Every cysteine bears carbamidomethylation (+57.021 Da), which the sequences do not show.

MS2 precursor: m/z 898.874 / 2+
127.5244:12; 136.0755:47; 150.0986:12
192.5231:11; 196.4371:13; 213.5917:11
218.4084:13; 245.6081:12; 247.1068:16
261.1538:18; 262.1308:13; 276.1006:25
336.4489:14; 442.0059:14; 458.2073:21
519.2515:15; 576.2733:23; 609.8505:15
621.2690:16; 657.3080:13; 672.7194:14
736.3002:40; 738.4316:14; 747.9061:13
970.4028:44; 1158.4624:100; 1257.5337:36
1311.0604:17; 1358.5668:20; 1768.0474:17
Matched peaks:
261.15	y2 +NK
519.25	y5 +SGN
576.27	y6 +G
736.30	y7 +C
970.40	y9 +AY
1158.46	y11 +GM
1257.53	y12 +V
1358.57	y13 +T
276.10	b3 +SGM
621.27	b6-H2O
136.08	imm Y
Leading candidate: SGMYTVGMAYCGSGNNK 99%
Modified residues: only the fixed ones | Explained intensity: 59% | Protein match: 26S proteasome non-ATPase regulatory subunit 1 (PSMD1, A0A671Z475) | Protein positions: 582-598 | Precursor neutral mass: 1795.733 Da | Order not shown by the fragments: S1-M3, G7-M8, A9-Y10, S13-N15, N16-K17

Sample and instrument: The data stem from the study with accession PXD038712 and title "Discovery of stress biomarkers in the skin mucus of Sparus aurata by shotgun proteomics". Sample species: Sparus aurata. The sample: material: skin mucus; treatment: hypoxia. The proteins had been digested by trypsin. Acquisition was done on Q Exactive.